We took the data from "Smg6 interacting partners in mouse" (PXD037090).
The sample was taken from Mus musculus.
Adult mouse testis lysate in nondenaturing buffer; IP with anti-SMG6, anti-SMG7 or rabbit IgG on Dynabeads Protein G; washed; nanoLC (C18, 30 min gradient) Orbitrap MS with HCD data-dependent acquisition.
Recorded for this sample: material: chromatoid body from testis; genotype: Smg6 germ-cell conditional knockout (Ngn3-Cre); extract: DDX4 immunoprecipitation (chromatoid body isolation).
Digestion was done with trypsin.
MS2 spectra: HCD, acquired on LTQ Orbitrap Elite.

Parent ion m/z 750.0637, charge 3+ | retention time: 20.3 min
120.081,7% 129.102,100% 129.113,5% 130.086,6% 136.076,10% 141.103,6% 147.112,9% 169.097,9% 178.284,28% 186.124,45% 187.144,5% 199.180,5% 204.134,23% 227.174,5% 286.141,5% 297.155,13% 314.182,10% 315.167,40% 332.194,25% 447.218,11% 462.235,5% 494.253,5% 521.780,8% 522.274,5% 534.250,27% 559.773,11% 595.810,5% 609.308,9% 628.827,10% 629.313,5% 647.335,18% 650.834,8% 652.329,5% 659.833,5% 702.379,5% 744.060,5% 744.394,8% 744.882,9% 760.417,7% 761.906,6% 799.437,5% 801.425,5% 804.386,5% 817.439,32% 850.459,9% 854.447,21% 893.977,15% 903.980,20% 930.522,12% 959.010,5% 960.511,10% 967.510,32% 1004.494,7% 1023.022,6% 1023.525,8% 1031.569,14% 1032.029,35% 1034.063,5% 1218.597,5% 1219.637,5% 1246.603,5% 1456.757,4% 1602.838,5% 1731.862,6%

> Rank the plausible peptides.
GKEFSGRPQMVTLGLLSDQGK (confidence 99%)

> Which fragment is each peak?
y1 147.112
y2 204.134
y3 332.194
y4 447.218
y5 534.250
y6 647.335
y7 760.417
y8 817.439
y9 930.522
y10 1031.569
y16++ 850.459
y17++ 893.977
y18++ 967.510
y19++ 1032.029
b2 186.124
b3 315.167
b4 462.235
b9++ 494.253
b10++ 559.773
b11++ 609.308
b12++ 659.833
b14++ 744.882
b15++ 801.425
b19++ 1023.022
y1-H2O 129.102
y1-NH3 130.086
y3-H2O 314.182
y8-H2O 799.437
y19-NH3++ 1023.525
b2-NH3 169.097
b3-H2O 297.155
p-H2O+++ 744.060
internal LL-CO 199.180
internal LL 227.174
Imm-F 120.081
Imm-R 129.113
p-H2O+++ 13C 744.394

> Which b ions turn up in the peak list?
b2, b3, b4, b9, b10, b11, b12, b14, b15 and b19.

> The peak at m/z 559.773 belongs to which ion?
At m/z 559.773: b10++, corresponding to the first 10 residues (GKEFSGRPQM), charge 2+.